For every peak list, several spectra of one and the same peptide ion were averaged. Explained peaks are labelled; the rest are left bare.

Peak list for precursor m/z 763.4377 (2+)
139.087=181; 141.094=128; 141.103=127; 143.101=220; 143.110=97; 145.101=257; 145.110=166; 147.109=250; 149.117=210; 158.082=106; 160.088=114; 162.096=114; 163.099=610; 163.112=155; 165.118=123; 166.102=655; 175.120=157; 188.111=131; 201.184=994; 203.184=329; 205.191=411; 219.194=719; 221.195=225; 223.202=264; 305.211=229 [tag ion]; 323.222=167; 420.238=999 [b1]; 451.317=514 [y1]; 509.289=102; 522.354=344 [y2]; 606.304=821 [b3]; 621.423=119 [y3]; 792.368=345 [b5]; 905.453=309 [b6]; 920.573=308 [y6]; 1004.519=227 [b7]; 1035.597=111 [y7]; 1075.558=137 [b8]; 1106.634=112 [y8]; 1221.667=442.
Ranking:
* (itraq8)-DAN(deam)GELVAK(itraq8) (prob. 99%)
Modifications: an iTRAQ 8-plex tag on the N-terminus, deamidation on N3 and an iTRAQ 8-plex tag on K9
Calculated monoisotopic mass: 1524.8609 Da
Intensity explained: 38%
Protein match: DNA-directed RNA polymerase subunit beta' (rpoC, P0A8T7)
Residues: 558-566
Organism: Escherichia coli
Residues whose order the peaks leave open: G4-E5

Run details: The origin of the sample is Escherichia coli. Ion dissociation was performed by HCD.